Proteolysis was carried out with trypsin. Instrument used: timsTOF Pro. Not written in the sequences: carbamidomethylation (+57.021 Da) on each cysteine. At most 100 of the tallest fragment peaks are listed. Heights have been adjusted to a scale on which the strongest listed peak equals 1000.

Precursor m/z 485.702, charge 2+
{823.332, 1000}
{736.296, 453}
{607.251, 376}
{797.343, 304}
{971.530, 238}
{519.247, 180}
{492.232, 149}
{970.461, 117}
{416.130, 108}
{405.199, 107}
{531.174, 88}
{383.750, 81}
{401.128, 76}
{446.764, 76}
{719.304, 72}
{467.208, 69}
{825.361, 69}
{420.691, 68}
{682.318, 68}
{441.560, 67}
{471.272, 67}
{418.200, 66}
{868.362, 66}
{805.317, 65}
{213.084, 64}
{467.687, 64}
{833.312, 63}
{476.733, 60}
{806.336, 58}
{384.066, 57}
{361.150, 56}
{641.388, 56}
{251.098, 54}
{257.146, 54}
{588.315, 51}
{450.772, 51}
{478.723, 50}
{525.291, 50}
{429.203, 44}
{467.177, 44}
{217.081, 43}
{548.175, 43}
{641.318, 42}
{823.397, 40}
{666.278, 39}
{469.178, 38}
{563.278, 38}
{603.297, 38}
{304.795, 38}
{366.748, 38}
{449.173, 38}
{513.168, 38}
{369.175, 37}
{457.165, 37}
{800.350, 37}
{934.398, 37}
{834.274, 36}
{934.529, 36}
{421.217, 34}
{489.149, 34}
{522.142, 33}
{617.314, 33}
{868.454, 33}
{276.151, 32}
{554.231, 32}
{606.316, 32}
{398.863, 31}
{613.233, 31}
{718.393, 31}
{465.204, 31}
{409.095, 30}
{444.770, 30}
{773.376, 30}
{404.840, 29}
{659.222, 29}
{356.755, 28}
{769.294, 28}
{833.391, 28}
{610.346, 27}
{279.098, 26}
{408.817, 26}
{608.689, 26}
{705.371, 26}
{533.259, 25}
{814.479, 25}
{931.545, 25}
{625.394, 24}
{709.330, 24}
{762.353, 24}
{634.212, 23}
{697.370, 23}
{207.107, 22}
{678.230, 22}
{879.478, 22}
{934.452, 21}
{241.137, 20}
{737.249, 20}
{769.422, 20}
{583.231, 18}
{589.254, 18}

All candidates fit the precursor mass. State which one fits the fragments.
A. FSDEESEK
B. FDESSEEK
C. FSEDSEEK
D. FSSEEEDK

Option C. Matched fragment ions of the b and y series: 4 for A, 4 for B, 6 for C and 2 for D.

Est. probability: 99%
Fragment assignments:
y2: 276.151
y3: 405.199
y4: 492.232
y5-H2O: 589.254
y5: 607.251
y6: 736.296
y7-H2O: 805.317
y7: 823.332